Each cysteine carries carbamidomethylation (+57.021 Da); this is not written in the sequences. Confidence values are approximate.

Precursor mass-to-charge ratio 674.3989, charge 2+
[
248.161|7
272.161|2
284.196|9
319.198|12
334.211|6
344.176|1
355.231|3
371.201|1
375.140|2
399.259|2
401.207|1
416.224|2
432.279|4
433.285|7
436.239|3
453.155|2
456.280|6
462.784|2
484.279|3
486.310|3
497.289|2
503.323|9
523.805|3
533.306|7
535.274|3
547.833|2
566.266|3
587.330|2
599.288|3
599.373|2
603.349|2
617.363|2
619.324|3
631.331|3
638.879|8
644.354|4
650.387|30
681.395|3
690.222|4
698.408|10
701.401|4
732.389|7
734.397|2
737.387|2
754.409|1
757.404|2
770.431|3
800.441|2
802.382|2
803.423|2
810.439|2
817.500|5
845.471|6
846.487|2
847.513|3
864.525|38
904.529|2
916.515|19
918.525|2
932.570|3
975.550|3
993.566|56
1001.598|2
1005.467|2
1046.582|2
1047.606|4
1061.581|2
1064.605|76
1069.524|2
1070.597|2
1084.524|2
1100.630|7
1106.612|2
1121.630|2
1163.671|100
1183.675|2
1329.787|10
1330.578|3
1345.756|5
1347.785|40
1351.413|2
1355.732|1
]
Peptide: AIVAEK[hydroxyisobutyryl]FAIATK
Confidence: 90%
Modifications: hydroxyisobutyrylation on K6 | Matched intensity: 74% | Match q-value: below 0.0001 | Protein: Conserved oligomeric Golgi complex subunit 4 (Cog4, Q8R1U1) | Neutral mass: 1346.783 Da | Order taken from the database: T11-K12
Identified fragments: y2 +TK 248.16, y3 +A 319.20, y4 +I 432.28, y5 +A 503.32, y6 +F 650.39, y7 +K[hydroxyisobutyryl] 864.53, y8 +E 993.57, y8^2 497.29, y9 +A 1064.61, y10 +V 1163.67, y11^2 +I 638.88, b3 +AIV 284.20, b4 +A 355.23, b5 +E 484.28, b6 +K[hydroxyisobutyryl] 698.41, b7 +F 845.47, b8 +A 916.52, b10 +IA 1100.63, y8-H2O 975.55, y9-H2O 1046.58, y9-H2O^2 523.81, b6-NH3 681.40, b11-H2O 1183.68, a5 456.28, parent 1347.79

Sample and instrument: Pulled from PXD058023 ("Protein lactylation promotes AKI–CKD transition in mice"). Sample species: Mus musculus. Recorded for this sample: material: kidney. The digestion used trypsin. The instrument used was timsTOF Pro. Processing: isotope clusters collapsed and converted to charge 1; other peaks left as measured.